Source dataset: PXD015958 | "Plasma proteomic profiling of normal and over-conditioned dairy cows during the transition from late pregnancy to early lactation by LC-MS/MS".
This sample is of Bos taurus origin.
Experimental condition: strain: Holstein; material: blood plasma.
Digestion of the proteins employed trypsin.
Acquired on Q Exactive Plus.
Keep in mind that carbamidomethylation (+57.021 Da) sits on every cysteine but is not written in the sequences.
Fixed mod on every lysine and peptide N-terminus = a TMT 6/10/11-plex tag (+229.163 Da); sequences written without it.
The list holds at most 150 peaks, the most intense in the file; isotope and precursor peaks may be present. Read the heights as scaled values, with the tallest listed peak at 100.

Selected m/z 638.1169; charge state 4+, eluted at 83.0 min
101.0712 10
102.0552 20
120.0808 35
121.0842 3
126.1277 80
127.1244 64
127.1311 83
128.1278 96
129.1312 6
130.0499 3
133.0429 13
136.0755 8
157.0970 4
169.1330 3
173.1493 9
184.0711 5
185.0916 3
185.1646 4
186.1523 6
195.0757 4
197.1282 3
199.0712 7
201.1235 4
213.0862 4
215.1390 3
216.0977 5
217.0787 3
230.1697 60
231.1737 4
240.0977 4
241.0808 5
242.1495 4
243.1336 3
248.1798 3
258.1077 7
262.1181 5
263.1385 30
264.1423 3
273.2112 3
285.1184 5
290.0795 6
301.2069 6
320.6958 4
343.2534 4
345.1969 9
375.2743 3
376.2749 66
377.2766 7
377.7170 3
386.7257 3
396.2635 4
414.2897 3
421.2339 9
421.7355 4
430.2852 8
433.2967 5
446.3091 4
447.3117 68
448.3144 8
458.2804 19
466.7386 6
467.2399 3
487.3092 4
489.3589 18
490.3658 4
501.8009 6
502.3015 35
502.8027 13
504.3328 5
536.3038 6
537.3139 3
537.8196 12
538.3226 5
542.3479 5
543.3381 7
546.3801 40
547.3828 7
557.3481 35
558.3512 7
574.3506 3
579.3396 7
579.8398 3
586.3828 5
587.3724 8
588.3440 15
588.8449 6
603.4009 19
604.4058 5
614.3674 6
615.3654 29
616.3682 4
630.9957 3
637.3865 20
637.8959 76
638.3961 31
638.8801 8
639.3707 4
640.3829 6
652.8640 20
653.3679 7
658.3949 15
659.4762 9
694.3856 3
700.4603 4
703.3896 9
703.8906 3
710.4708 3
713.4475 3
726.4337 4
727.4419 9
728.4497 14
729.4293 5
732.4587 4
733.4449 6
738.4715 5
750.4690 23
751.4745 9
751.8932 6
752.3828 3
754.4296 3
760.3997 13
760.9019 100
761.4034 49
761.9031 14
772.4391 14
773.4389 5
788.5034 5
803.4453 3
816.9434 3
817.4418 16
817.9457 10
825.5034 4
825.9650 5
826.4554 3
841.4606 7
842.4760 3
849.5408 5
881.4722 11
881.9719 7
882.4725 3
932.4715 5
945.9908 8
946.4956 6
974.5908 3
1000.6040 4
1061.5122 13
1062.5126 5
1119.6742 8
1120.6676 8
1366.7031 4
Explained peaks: 376.2749 y1 | 447.3117 y2 | 546.3801 y3 | 788.5034 y5 | 396.2635 b3++ | 502.3015 b5++ | 537.8196 b6++ | 588.3440 b7++ | 652.8640 b8++ | 703.3896 b9++ | 760.9019 b10++ | 817.4418 b11++ | 881.4722 b12++ | 945.9908 b13++ | 430.2852 y2-NH3 | 579.3396 b7-H2O++ | 694.3856 b9-H2O++ | 751.8932 b10-H2O++ | 752.3828 b10-NH3++ | 185.0916 int(PD-CO) | 213.0862 int(PD) | 215.1390 int(EL-CO) | 240.0977 int(QE-H2O) | 242.1495 int(LQ) | 243.1336 int(EL) | 258.1077 int(QE) | 101.0712 Imm-Q | 102.0552 Imm-E | 120.0808 Imm-F | 230.1697 tag ion | 126.1277 reporter ion | 127.1244 reporter ion | 127.1311 reporter ion | 128.1278 reporter ion | 129.1312 reporter ion | 121.0842 Imm-F isotope | 231.1737 tag ion isotope | 377.2766 y1 isotope | 448.3144 y2 isotope | 502.8027 b5++ isotope | 538.3226 b6++ isotope | 547.3828 y3 isotope | 579.8398 b7-H2O++ isotope | 588.8449 b7++ isotope | 653.3679 b8++ isotope | 703.8906 b9++ isotope | 761.4034 b10++ isotope | 761.9031 b10++ 2nd isotope | 817.9457 b11++ isotope | 881.9719 b12++ isotope | 882.4725 b12++ 2nd isotope | 946.4956 b13++ isotope
Best candidate: GKFPDATETDLQELVAK
Assignment confidence: confident
Modified residues: only the fixed ones
Calculated mass: 2548.4357 Da
Error: +1.1 ppm
Intensity explained: 58%
Cleavages seen: 13 of 16
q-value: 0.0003
Neutral mass: 2548.438 Da